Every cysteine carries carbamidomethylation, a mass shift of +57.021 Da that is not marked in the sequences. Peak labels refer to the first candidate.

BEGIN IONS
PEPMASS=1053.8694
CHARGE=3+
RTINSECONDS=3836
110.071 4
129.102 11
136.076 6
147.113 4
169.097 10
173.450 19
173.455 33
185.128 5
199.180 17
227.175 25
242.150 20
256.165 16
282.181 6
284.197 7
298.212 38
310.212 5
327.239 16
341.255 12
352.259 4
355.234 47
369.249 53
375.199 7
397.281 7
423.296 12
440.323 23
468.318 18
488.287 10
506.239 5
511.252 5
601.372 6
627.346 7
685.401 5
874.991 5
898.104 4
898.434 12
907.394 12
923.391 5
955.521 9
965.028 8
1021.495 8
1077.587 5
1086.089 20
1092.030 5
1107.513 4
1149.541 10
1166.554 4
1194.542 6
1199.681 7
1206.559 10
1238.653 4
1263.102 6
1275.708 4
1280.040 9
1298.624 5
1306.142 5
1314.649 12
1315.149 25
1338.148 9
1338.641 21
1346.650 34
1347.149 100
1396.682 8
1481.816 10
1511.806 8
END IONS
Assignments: 147.113 is y1, 375.199 is y3, 506.239 is y4, 907.394 is y8, 1107.513 is y10, 1194.542 is y11, 1346.650 is y25++, 227.175 is b2, 298.212 is b3, 369.249 is b4, 468.318 is b5, 129.102 is y1-H2O, 1314.649 is y25-CH4SO++, 1338.148 is y25-NH3++, 199.180 is a2, 341.255 is a4, 440.323 is a5, 242.150 is int AAV, 256.165 is int LAA, 282.181 is int PAI, 355.234 is int LAAV, 511.252 is int PAIND, 1315.149 is y25-CH4SO++ M+1, 1338.641 is y25-NH3++ M+1, 1347.149 is y25++ M+1
Best match: LLAAVPAINDM(ox)ATIKGEQISSIGSQEMNNK (prob. 90%)
Formula: C133H227N37O47S2; Calculated monoisotopic mass: 3158.5951 Da; Error: -2.8 ppm; Explained intensity: 62%; Cleavages seen: 10 of 29; Protein: L-asparagine amidohydrolase (ansA, A0AA86AQI4); Observed mass: 3158.586 Da; Residues whose order the peaks leave open: P6-I19, S21-I22, G23-E26

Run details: The study covers Sulfurospirillum multivorans and Sulfurospirillum cavolei NBRC 109482. Recorded for this sample: material: cells; extract: crude extract, short SDS gel cleanup. Proteins were cut into peptides with trypsin. The instrument in this experiment was Orbitrap Fusion; ions were fragmented by HCD.